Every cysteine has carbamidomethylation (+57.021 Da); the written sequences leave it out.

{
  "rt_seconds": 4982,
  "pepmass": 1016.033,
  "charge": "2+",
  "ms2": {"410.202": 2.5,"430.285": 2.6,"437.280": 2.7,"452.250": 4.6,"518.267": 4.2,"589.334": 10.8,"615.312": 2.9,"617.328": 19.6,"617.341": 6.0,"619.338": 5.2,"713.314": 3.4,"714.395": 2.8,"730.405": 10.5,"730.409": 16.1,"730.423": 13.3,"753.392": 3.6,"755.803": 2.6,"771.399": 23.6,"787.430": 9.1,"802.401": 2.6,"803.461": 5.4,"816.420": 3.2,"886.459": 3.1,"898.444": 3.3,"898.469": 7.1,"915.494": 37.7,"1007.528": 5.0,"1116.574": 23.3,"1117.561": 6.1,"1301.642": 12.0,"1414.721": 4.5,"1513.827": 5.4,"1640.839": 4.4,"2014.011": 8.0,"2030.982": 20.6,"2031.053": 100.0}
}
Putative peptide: LFEQVIGQPTFPEDALAR (90%)
PTMs: none
Share of listed intensity explained: 72%
Backbone bonds with an ion: 7 of 17
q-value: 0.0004
Residues whose order the peaks leave open: L1-Q4, P9-F11, P12-D14, A15-R18
Identified fragments: {"precursor": 2031.053, "b8": 915.494, "y7": 771.399, "y10": 1116.574, "b5": 617.328, "b6": 730.409, "y12": 1301.642, "a5": 589.334, "b7": 787.430, "b8-NH3": 898.469, "y14": 1513.827, "precursor-NH3++": 1007.528, "y13": 1414.721, "b4": 518.267, "y7-H2O": 753.392, "y4": 430.285}

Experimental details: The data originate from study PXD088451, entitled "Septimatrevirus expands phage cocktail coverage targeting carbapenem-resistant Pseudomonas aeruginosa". The digest was prepared with trypsin. Run on timsTOF HT.